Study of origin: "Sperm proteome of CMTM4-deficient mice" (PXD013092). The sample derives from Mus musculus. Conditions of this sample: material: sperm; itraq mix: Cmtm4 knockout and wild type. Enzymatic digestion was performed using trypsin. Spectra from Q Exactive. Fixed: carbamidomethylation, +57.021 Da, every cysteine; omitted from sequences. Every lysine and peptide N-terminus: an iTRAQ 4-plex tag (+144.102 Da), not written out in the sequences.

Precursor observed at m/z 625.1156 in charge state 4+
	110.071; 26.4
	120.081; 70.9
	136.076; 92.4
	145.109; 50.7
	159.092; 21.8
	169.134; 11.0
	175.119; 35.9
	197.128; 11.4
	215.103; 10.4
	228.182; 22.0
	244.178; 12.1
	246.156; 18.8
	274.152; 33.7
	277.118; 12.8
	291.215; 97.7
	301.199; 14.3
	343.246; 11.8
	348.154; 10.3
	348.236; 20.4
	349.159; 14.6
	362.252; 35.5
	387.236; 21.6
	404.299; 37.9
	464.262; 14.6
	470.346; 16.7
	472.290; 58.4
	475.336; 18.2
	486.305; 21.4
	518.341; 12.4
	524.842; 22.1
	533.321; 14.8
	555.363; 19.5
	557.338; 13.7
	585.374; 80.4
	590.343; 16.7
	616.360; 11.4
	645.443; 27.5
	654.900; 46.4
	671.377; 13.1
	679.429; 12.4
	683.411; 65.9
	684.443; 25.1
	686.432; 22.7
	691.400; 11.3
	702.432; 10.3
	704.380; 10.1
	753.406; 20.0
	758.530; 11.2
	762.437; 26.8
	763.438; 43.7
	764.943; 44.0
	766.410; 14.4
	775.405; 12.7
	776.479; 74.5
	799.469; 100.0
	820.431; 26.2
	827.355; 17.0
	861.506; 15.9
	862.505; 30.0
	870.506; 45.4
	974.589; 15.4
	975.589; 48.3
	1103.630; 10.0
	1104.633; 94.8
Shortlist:
1. VVELVDAVYGPYKPFQLK (confidence 99%)
Theoretical neutral mass: 2496.4358 Da | Matched intensity: 52% | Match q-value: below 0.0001 | From protein: Conserved oligomeric Golgi complex subunit 7 (Cog7, Q3UM29) | Residues: 344-361 | Precursor neutral mass: 2496.433 Da
Interpreted peaks:
291.215: y1
404.299: y2
679.429: y4
776.479: y5
524.842: y6(2+)
654.900: y8(2+)
683.411: y9(2+)
764.943: y10(2+)
244.178: b1
343.246: b2
472.290: b3
585.374: b4
684.443: b5
799.469: b6
870.506: b7
215.103: internal VD
533.321: internal PYK
590.343: internal GPYK
120.081: immonium F
136.076: immonium Y
145.109: intact tag